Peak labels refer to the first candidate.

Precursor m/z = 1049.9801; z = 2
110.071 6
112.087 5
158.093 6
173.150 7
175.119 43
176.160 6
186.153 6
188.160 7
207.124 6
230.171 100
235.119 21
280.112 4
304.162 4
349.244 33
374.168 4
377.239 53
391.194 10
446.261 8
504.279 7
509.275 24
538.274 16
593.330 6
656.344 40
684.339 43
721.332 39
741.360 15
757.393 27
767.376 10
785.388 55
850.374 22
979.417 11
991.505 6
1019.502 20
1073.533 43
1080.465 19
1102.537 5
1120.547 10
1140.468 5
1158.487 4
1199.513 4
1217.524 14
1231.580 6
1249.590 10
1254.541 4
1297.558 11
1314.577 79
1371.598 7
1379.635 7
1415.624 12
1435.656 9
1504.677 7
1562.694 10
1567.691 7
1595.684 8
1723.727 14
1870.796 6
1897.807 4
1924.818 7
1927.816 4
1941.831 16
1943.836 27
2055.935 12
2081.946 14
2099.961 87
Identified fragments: 175.119 is y_1, 304.162 is y_2, 391.194 is y_3, 504.279 is y_4, 721.332 is y_6, 850.374 is y_7, 979.417 is y_8, 1080.465 is y_9, 1217.524 is y_10, 1314.577 is y_11, 1415.624 is y_12, 1562.694 is y_13, 377.239 is b_1, 684.339 is b_3, 785.388 is b_4, 1019.502 is b_6, 1120.547 is b_7, 1249.590 is b_8, 1435.656 is b_10, 1595.684 is b_11, 158.093 is y_1-NH3, 374.168 is y_3-NH3, 1199.513 is y_10-H2O, 1297.558 is y_11-NH3, 767.376 is b_4-H2O, 1102.537 is b_7-H2O, 1231.580 is b_8-H2O, 349.244 is a_1, 509.275 is a_2, 656.344 is a_3, 757.393 is a_4, 991.505 is a_6, 1567.691 is a_11, 207.124 is int PH-CO, 235.119 is int PH, 110.071 is imm(H), 112.087 is imm(R-NH3), 230.171 is cleaved tag
Top hit: (+229.16)-FC(+57.02)FTPHTEEGC(+57.02)LSER
ID confidence: 99%
Alternatives: none in contention
Molecular formula: C87[13C]4H136N23[15N]O29S2
Calculated monoisotopic mass: 2097.9451 Da
Bonds covered: 14 of 14
Protein match: Fatty acid synthase (FASN, P49327)
Residues: 1117-1131
Species: Homo sapiens
Residues the ladder does not order: none

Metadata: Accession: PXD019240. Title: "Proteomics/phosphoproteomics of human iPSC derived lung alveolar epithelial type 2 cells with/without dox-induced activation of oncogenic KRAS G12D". Sample organism: Homo sapiens. The digestion used trypsin. MS/MS acquired on Q Exactive HF-X. Multiply charged fragments may be listed at their singly charged m/z, since the data were charge-deconvoluted.